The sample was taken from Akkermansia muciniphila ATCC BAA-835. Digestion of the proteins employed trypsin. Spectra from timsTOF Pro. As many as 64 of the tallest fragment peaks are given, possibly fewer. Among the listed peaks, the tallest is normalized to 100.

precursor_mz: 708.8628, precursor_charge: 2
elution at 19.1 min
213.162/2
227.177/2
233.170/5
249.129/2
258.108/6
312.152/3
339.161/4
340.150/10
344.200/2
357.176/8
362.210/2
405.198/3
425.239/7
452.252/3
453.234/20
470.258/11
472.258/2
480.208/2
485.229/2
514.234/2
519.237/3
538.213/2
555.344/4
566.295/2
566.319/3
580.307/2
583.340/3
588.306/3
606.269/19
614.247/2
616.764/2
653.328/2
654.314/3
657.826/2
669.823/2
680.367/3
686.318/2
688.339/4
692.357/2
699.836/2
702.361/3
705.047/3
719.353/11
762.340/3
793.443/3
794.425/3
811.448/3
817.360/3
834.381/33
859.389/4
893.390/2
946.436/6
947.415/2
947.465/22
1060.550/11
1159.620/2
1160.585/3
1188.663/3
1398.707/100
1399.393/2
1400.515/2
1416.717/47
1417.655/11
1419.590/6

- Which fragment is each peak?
  227.177 is internal LL | 258.108 is b2 | 339.161 is b3-H2O | 340.150 is b3-NH3 | 357.176 is b3 | 405.198 is y3 | 452.252 is b4-H2O | 453.234 is b4-NH3 | 470.258 is b4 | 519.237 is y4 | 555.344 is a5 | 566.319 is b5-NH3 | 580.307 is y10(2+) | 583.340 is b5 | 606.269 is y5 | 680.367 is b6-H2O | 719.353 is y6 | 793.443 is b7-H2O | 794.425 is b7-NH3 | 811.448 is b7 | 817.360 is y7-NH3 | 834.381 is y7 | 947.465 is y8 | 1060.550 is y9 | 1159.620 is y10 | 1416.717 is p

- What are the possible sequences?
  QEVLLDISNEEK
Probability: 99%
Alternative assignments: -

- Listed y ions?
  y3, y4, y5, y6, y7, y8, y9 and y10.